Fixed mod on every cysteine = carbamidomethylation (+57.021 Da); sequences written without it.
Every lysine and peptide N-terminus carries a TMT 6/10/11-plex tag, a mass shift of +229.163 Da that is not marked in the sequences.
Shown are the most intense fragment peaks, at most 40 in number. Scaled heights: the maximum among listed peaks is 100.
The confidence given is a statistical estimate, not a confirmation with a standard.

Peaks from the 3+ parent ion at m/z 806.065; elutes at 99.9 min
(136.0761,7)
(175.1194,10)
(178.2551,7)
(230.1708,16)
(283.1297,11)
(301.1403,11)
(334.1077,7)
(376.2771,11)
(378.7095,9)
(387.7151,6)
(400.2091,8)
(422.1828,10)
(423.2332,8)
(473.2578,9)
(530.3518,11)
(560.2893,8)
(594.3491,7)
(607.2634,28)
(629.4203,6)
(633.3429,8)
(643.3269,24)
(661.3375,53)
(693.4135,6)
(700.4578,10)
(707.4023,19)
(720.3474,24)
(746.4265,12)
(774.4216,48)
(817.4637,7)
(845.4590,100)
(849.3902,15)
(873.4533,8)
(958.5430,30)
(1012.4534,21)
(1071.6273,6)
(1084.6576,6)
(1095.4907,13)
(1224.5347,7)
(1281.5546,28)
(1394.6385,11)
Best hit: GGESTLAILGEM(+15.99)YELGQSCR (confident)
Modified residues: oxidation on M12; Formula: C98[13C]4H167N26[15N]O36S2; Monoisotopic mass: 2415.1613 Da; Matched intensity: 78%; Bonds covered: 13 of 19; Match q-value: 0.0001; Source protein: UDP-N-acetylmuramoyl-tripeptide--D-alanyl-D-alanine ligase (murF, B8FT60); Protein positions: 375-394; Species: Desulfitobacterium hafniense; Residues the ladder does not order: G1-E3, G10-M12, G16-Q17, S18-C19
Marked peaks: [(175.1194, "y1"), (422.1828, "y3"), (607.2634, "y5"), (720.3474, "y6"), (849.3902, "y7"), (1012.4534, "y8"), (473.2578, "b3"), (560.2893, "b4"), (661.3375, "b5"), (774.4216, "b6"), (845.4590, "b7"), (958.5430, "b8"), (1071.6273, "b9"), (1095.4907, "y9-CH4SO"), (1224.5347, "y10-CH4SO"), (1281.5546, "y11-CH4SO"), (1394.6385, "y12-CH4SO"), (643.3269, "b5-H2O"), (633.3429, "a5"), (746.4265, "a6"), (817.4637, "a7"), (334.1077, "int. GEM(+15.99)"), (136.0761, "immonium Y"), (230.1708, "tag ion")]

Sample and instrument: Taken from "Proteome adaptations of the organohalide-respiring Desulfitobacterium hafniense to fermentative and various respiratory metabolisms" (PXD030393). This one is from Desulfitobacterium hafniense DCB-2. Sample conditions: strain: DCB-2; material: cells; extract: OFF-Gel peptide fraction; fraction: 01. Proteins were proteolysed with trypsin. The measurements used Orbitrap Fusion Lumos as the mass spectrometer and HCD for fragmentation.